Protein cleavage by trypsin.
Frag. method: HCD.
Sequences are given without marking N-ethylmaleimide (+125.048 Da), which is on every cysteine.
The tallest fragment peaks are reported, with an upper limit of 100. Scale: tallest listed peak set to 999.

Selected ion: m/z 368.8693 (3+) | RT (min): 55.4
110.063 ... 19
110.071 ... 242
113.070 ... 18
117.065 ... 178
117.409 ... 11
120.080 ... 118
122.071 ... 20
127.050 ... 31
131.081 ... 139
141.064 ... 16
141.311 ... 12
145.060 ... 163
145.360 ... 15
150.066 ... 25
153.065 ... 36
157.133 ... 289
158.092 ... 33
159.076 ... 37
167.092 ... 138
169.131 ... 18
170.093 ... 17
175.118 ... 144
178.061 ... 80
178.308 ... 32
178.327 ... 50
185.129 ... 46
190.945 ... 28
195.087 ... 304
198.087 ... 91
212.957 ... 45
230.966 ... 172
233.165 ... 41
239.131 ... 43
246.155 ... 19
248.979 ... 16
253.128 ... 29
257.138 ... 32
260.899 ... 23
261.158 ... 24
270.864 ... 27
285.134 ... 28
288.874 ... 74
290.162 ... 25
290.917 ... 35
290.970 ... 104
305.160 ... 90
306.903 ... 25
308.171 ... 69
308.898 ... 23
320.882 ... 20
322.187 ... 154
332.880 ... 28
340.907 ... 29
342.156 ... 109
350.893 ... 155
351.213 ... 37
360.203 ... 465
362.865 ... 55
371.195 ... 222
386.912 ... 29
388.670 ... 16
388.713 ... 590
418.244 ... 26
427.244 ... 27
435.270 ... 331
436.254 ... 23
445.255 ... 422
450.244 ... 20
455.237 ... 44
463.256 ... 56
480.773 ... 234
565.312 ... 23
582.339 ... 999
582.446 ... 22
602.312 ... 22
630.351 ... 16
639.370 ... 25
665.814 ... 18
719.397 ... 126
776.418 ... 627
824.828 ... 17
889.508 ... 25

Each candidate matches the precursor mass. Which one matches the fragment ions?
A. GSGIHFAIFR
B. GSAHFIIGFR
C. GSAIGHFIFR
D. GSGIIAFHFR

C.

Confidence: 0.99
Fragment matches: 110.071 = immonium H | 117.065 = a2 | 120.080 = immonium F | 127.050 = b2-18 | 131.081 = int SA-28 | 141.064 = int SA-18 | 145.060 = b2 | 157.133 = int AI-28 | 158.092 = y1-17 | 159.076 = int SA | 167.092 = int GH-28 | 175.118 = y1 | 185.129 = int AI | 195.087 = int GH | 198.087 = b3-18 | 233.165 = int FI-28 | 253.128 = b6-18^2 | 257.138 = int HF-28 | 261.158 = int FI | 285.134 = int HF | 305.160 = y2-17 | 308.171 = int IGH | 322.187 = y2 | 342.156 = int GHF | 360.203 = y5^2 | 362.865 = parent-18^3 | 388.713 = y6^2 | 418.244 = y3-17 | 435.270 = y3 | 445.255 = y7^2 | 455.237 = int IGHF | 480.773 = y8^2 | 565.312 = y4-17 | 582.339 = y4 | 719.397 = y5 | 776.418 = y6 | 889.508 = y7